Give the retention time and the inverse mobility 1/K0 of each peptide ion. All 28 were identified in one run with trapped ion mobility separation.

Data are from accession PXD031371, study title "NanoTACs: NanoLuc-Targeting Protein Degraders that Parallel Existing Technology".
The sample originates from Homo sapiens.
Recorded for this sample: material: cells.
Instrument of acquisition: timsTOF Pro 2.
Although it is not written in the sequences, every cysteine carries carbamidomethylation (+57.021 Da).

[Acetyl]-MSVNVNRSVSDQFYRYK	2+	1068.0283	111.0	1.252
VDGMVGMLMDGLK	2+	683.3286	101.7	0.947
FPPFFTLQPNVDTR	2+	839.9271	101.0	1.054
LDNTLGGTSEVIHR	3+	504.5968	53.7	0.809
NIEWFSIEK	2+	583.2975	88.1	0.858
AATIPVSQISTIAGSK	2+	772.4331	76.9	1.008
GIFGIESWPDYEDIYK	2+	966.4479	107.7	1.114
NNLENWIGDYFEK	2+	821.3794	102.1	1.019
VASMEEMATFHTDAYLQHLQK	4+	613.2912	85.3	0.862
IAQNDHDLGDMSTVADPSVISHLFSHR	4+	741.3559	94.6	0.946
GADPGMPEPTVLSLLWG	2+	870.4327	118.6	1.021
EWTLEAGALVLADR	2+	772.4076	99.8	1.011
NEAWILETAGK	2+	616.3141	73.6	0.893
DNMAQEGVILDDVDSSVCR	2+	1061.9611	91.9	1.156
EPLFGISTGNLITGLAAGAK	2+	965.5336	106.7	1.157
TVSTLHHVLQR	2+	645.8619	37.9	0.951
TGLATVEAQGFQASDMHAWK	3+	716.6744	83.7	0.936
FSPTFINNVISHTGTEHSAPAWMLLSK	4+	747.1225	103.1	0.907
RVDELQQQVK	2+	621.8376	35.6	0.903
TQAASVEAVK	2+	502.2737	33.9	0.811
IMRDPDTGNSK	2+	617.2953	12.1	0.887
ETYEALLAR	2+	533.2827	65.1	0.848
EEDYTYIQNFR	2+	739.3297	74.7	0.985
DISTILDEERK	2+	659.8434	66.4	0.942
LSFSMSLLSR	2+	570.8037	92.7	0.871
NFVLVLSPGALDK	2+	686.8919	95.4	0.961
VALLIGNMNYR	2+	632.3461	82.7	0.934
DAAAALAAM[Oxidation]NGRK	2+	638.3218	37.3	0.920